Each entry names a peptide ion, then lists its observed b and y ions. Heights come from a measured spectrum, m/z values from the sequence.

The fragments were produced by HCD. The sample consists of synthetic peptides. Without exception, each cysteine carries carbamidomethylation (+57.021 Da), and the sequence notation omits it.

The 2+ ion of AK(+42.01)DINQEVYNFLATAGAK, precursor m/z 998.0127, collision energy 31
147.11 | 4.0 = y1
242.15 | 46.0 = b2
275.17 | 13.0 = y3
346.21 | 16.0 = y4
357.18 | 100.0 = b3
447.26 | 27.0 = y5
470.26 | 11.0 = b4
518.29 | 33.0 = y6
584.30 | 10.0 = b5
631.38 | 21.0 = y7
712.36 | 4.0 = b6
778.45 | 14.0 = y8
841.41 | 3.0 = b7
892.49 | 26.0 = y9
1055.55 | 57.0 = y10
1154.62 | 33.0 = y11
1283.66 | 41.0 = y12
1411.72 | 13.0 = y13
1525.76 | 24.0 = y14
1638.85 | 3.0 = y15
1753.88 | 8.0 = y16

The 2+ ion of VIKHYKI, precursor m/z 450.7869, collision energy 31
132.10 | 18.0 = y1
213.16 | 22.0 = b2
260.20 | 25.0 = y2
344.71 | 18.0 = y5^2
385.24 | 29.0 = b6^2
401.25 | 29.0 = y6^2
423.26 | 27.0 = y3
560.32 | 55.0 = y4
641.38 | 20.0 = b5
688.41 | 100.0 = y5
801.50 | 29.0 = y6

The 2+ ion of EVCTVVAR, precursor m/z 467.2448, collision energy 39
175.12 | 71.0 = y1
246.16 | 38.0 = y2
345.22 | 80.0 = y3
353.19 | 2.0 = y6^2
444.29 | 67.0 = y4
545.34 | 93.0 = y5
688.33 | 8.0 = b6
705.37 | 100.0 = y6
804.44 | 2.0 = y7

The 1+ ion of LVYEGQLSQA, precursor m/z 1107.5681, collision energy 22
505.27 | 5.0 = b4
546.29 | 6.0 = y5
603.31 | 20.0 = y6
690.35 | 48.0 = b6
732.35 | 20.0 = y7
803.43 | 100.0 = b7
890.46 | 48.0 = b8
895.42 | 45.0 = y8
1018.52 | 63.0 = b9

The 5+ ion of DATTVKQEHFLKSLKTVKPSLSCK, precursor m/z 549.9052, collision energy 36
147.11 | 64.0 = y1
187.07 | 100.0 = b2
288.12 | 19.0 = b3
307.14 | 32.0 = y2
346.18 | 93.0 = y6^2
383.22 | 6.0 = y10^3
389.17 | 2.0 = b4
394.18 | 44.0 = y3
410.22 | 22.0 = y7^2
420.92 | 2.0 = y11^3
449.93 | 3.0 = y12^3
459.76 | 2.0 = y8^2
492.63 | 3.0 = y13^3
505.75 | 6.0 = b9^2
507.26 | 21.0 = y4
510.28 | 27.0 = y9^2
530.32 | 7.0 = y14^3
574.33 | 15.0 = y10^2
594.29 | 32.0 = y5
625.03 | 8.0 = y16^3
630.87 | 3.0 = y11^2
668.04 | 4.0 = y17^3
674.39 | 13.0 = y12^2
691.34 | 90.0 = y6
710.73 | 8.0 = y18^3
738.43 | 14.0 = y13^2
753.43 | 21.0 = y19^3
786.45 | 10.0 = y20^3
794.98 | 8.0 = y14^2
819.44 | 12.0 = y7
868.51 | 4.0 = y15^2
873.43 | 5.0 = b8
918.51 | 6.0 = y8
1001.56 | 3.0 = y17^2
1019.56 | 7.0 = y9